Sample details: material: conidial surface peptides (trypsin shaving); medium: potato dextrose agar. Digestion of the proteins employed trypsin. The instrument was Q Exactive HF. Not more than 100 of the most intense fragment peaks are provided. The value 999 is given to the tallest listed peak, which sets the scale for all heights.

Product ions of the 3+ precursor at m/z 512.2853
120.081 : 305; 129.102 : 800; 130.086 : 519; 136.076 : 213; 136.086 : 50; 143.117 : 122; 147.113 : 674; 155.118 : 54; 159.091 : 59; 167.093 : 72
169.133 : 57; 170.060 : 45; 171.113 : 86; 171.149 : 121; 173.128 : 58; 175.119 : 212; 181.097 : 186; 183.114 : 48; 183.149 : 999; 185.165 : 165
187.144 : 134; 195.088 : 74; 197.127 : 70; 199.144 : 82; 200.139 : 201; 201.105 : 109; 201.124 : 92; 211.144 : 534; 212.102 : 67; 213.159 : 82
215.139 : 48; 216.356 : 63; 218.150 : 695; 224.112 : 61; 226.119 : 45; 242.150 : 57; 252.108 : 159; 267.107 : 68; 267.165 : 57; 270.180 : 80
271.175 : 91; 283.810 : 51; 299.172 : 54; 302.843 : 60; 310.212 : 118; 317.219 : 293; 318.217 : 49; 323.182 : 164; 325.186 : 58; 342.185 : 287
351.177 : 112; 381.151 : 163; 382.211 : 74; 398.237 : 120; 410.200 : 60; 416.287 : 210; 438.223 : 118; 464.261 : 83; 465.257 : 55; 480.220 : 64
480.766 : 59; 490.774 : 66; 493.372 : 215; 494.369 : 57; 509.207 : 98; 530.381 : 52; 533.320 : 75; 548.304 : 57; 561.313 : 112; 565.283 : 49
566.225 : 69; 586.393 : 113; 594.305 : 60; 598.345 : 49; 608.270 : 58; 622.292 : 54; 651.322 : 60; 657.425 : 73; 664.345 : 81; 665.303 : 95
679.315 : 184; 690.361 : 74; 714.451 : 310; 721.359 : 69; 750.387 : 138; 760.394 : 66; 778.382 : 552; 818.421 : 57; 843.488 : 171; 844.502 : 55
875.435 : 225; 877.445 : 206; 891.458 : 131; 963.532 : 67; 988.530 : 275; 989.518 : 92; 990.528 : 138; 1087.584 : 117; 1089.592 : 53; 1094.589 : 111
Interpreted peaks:
y1 +K	147.113
y2 +A	218.150
y3 +V	317.219
y4 +V	416.287
y6 +GI	586.393
y7 +A	657.425
y8 +G	714.451
y9 +E	843.488
y10²⁺ +H	490.774
y12 +GG	1094.589
b3 +MPL	342.185
y1-H2O	129.102
y1-NH3	130.086
y2-H2O	200.139
y2-NH3	201.124
y10-NH3	963.532
a2	201.105
int AGI	242.150
int GGH	252.108
int LVG	270.180
int GAGI	299.172
int PLV	310.212
int VGGH	351.177
int GGHE	381.151
int PLVGGH	561.313
Assignment: MPLVGGHEGAGIVVAK (prob. 0.99)
Modifications: none
Bonds covered: 11 of 15
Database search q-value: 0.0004
Order not shown by the fragments: M1-L3, G11-I12